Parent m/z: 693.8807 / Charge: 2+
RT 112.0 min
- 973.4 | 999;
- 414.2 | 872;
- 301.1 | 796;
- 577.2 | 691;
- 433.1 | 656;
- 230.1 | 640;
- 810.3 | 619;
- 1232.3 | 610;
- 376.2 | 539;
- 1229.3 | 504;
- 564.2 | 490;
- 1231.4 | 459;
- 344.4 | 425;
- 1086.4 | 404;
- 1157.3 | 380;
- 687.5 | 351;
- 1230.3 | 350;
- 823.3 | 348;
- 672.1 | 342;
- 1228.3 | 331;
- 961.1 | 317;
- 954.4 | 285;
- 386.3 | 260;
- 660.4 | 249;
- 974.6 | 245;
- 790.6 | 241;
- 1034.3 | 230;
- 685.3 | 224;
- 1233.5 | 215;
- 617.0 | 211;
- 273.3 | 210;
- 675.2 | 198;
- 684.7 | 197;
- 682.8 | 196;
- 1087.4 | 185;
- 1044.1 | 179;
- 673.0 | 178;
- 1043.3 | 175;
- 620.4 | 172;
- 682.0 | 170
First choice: [TMT6plex]-AIYDMMGK[TMT6plex] [99%]
Chemical formula: C56[13C]8H105N11[15N]2O16S2
Theoretical neutral mass: 1385.7453 Da
Precursor mass error: +1.1 ppm
Cleavages seen: 6 of 7
Residues whose order the peaks leave open: D4-M5
Marked peaks: {"301.1": "b1", "376.2": "y1", "386.3": "a2", "414.2": "b2", "433.1": "y2", "564.2": "y3", "577.2": "b3", "675.2": "b4-NH3", "684.7": "p-H2O++", "810.3": "y5", "823.3": "b5", "954.4": "b6", "973.4": "y6", "1086.4": "y7", "1087.4": "y7 13C"}

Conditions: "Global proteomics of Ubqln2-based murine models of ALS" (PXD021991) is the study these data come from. Organisms in this study: Homo sapiens and Mus musculus. Sample details: material: hippocampus; tmt channels: Ubqln2 knockout and wild type littermates mixed; method: TMT10-plex SPS-MS3, Orbitrap Fusion; fraction: 5. Digested with trypsin. Precursor fragmentation: CID. Fragment masses are of low resolution, good to about 0.5 m/z.